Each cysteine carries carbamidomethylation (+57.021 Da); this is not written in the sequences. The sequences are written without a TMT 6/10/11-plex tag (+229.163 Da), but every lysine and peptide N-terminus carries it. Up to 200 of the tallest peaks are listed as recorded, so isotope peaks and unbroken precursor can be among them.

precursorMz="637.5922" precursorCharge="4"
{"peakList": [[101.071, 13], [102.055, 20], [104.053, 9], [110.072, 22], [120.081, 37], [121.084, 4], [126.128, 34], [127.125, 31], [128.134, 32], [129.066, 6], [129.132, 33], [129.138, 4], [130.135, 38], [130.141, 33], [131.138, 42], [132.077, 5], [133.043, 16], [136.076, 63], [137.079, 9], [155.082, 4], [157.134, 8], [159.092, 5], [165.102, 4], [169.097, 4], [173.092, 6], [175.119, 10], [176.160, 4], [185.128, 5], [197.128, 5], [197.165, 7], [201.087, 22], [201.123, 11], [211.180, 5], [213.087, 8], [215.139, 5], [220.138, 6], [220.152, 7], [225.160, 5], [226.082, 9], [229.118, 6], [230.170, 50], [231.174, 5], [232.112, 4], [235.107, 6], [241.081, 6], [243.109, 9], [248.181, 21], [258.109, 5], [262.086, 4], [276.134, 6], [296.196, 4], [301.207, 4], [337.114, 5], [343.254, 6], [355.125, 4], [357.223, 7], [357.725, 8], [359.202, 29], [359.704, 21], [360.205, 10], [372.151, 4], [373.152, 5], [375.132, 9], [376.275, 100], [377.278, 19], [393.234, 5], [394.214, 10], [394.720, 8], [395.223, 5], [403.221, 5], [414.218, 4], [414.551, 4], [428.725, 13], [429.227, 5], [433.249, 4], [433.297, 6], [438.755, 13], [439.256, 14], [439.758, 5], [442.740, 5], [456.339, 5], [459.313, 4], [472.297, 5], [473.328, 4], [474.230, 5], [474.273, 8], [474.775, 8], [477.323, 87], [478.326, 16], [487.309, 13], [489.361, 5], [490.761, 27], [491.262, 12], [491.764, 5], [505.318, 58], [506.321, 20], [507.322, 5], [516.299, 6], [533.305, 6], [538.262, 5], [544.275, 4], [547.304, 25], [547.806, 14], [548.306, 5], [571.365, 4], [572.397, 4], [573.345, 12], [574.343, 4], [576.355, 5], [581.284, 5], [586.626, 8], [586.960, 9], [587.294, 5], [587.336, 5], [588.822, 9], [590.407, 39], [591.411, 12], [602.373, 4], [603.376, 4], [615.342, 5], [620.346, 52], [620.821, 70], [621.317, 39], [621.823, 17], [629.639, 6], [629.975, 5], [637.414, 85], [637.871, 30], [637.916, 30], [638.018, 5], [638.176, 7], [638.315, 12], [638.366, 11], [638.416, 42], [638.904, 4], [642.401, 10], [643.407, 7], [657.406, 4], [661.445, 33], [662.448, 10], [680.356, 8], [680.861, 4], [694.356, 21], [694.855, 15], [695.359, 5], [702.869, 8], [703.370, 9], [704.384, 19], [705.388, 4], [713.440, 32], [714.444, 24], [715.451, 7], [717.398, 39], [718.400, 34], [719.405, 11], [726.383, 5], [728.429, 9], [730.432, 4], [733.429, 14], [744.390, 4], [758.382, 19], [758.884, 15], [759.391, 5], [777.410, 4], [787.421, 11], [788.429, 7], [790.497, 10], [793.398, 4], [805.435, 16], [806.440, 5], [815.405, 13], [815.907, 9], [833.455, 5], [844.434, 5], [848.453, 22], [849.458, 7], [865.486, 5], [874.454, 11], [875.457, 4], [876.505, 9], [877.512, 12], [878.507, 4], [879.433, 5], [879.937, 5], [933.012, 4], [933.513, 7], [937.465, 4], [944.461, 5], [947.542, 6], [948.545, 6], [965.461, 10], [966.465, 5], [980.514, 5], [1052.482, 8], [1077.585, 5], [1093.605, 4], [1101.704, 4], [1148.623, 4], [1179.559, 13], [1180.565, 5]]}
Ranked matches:
- AWQLHDIM[+15.9949]FQNQEALTK | 99%
Formula: C109[13C]8H181N27[15N]2O32S; Calculated mass: 2546.3357 Da; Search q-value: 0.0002; Observed mass: 2546.340 Da
Assigned peaks: 101.071 immonium Q | 102.055 immonium E | 104.053 immonium M | 110.072 immonium H | 120.081 immonium F | 121.084 immonium F 13C | 126.128 reporter ion | 127.125 reporter ion | 128.134 reporter ion | 129.132 reporter ion | 129.138 reporter ion | 130.135 reporter ion | 130.141 reporter ion | 131.138 reporter ion | 159.092 immonium W | 230.170 cleaved tag | 231.174 cleaved tag 13C | 301.207 b1 | 372.151 int NQE | 376.275 y1 | 377.278 y1 13C | 433.249 b5^2 | 459.313 y2-H2O | 477.323 y2 | 478.326 y2 13C | 490.761 b6^2 | 491.262 b6^2 13C | 491.764 b6^2 13C2 | 547.304 b7^2 | 547.806 b7^2 13C | 548.306 b7^2 13C2 | 572.397 y3-H2O | 590.407 y3 | 591.411 y3 13C | 615.342 b3 | 620.821 b8^2 | 621.317 b8^2 13C | 621.823 b8^2 13C2 | 661.445 y4 | 662.448 y4 13C | 694.356 b9^2 | 694.855 b9^2 13C | 695.359 b9^2 13C2 | 728.429 b4 | 758.382 b10^2 | 758.884 b10^2 13C | 759.391 b10^2 13C2 | 815.405 b11^2 | 815.907 b11^2 13C | 848.453 b5-NH3 | 849.458 b5-NH3 13C | 865.486 b5 | 879.433 b12^2 | 879.937 b12^2 13C | 980.514 b6 | 1093.605 b7
Apparently also in the isolation window: LETMTCVDLDEK (3+), giving 472.297 b2 | 505.318 y2 | 573.345 b3 | 620.346 y3 | 704.384 b4 | 733.429 y4 | 805.435 b5 | 965.461 b6 | 1179.559 b8

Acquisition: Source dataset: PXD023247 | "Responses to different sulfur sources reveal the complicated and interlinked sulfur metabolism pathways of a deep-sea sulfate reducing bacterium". The analysed material came from Oceanidesulfovibrio marinus. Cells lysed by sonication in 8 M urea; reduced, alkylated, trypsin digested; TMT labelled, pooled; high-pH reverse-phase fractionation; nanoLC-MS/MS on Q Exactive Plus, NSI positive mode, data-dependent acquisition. Experimental condition: run type: fraction series; strain: CS1; material: cells. The peptides result from digestion with trypsin. Fragmentation: HCD; instrument: Q Exactive Plus.